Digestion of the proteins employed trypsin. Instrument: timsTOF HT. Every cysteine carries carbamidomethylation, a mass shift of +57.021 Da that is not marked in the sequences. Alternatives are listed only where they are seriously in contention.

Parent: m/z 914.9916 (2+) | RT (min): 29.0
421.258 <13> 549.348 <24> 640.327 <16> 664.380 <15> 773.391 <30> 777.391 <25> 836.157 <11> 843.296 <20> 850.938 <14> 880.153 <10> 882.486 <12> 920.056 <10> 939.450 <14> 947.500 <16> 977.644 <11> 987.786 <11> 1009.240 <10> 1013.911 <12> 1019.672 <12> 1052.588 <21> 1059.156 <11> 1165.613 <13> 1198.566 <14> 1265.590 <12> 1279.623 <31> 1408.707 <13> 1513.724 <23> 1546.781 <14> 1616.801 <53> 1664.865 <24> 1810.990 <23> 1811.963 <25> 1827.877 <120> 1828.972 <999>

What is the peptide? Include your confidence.
1) VLAHKDFAGLHFTGSTK (0.99)

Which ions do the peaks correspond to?
421.26 → b(4)+
549.35 → b(5)+
640.33 → y(6)+
664.38 → b(6)+
773.39 → y(14)++
777.39 → y(7)+
882.49 → b(8)+
947.50 → y(9)+
1052.59 → b(10)+
1165.61 → y(11)+
1408.71 → y(13)+
1616.80 → y(15)+
1664.87 → b(16)-H2O+
1828.97 → p+

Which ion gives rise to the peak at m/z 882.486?
At m/z 882.486: b(8)+, corresponding to the first 8 residues (VLAHKDFA), charge 1+.

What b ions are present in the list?
b4, b5, b6, b8 and b10.

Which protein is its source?
L-glutamate gamma-semialdehyde dehydrogenase (pruA, A0A3M7TFQ5), residues 252 to 268.